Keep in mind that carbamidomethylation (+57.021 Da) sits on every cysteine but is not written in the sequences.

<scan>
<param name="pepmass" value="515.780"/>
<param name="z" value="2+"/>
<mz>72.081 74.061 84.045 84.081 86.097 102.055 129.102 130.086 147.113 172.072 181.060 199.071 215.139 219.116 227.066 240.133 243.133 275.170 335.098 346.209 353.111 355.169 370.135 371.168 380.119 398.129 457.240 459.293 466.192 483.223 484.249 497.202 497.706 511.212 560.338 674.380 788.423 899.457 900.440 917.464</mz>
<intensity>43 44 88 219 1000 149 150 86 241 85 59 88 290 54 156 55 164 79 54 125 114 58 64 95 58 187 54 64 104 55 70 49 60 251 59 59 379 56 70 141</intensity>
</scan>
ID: IENNTIAGAK (prob. 0.99)
From protein: Quinol:cytochrome c oxidoreductase iron-sulfur protein (SAMN05444388_101280, A0A1M5G6W1)
Position in protein: 120-129
Organism: Flavobacterium johnsoniae
Neutral mass: 1029.545 Da
Residues the ladder does not order: G8-A9
Annotated peaks: 74.061 [immonium T], 84.045 [immonium E-H2O], 84.081 [immonium K-NH3], 86.097 [immonium L/I], 102.055 [immonium E], 129.102 [y1-H2O], 130.086 [y1-NH3], 147.113 [y1], 215.139 [a2], 243.133 [b2], 275.170 [y3], 346.209 [y4], 459.293 [y5], 560.338 [y6], 674.380 [y7], 788.423 [y8], 899.457 [y9-H2O], 900.440 [y9-NH3], 917.464 [y9]

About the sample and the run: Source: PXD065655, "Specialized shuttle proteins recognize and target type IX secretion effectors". The biological material was derived from Flavobacterium johnsoniae. Sample details: strain: CJ1827 (streptomycin-resistant derivative of ATCC 17061); material: cell lysate; medium: Casitone Yeast Extract (CYE); extract: anti-GFP co-immunoprecipitation after DSSO cross-linking. Proteolysis: trypsin. The peptides were measured on Q Exactive Plus. These are deconvoluted peaks, so an ion of higher charge, the precursor included, can appear at its 1+ m/z.